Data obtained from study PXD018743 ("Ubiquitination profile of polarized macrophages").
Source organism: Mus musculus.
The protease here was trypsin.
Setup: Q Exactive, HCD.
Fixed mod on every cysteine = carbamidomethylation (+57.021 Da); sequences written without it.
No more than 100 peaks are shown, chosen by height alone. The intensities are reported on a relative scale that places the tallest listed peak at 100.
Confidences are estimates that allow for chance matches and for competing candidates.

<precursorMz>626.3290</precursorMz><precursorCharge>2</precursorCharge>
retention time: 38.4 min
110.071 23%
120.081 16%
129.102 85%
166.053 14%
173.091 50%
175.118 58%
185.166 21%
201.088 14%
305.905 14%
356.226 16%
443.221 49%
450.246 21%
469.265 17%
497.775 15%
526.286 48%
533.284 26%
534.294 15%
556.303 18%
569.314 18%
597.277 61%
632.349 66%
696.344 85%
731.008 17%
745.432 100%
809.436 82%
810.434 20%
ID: AEK[GG]LVM[Oxidation]FQR (prob. 99%)
Formula: C54H90N16O16S; Theoretical neutral mass: 1250.6441 Da; Intensity explained: 75%; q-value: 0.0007; Order not shown by the fragments: A1-E2, F7-Q8
Peak identities: 745.432 = y6-CH4SO | 696.344 = y5 | 809.436 = y6 | 632.349 = y5-CH4SO | 597.277 = y4 | 175.118 = y1 | 173.091 = a2 | 443.221 = b3 | 526.286 = y7^2 | 533.284 = y4-CH4SO | 450.246 = y3 | 810.434 = y6 isotope | 556.303 = b4 | 356.226 = K[GG]L internal | 120.081 = F immonium | 201.088 = b2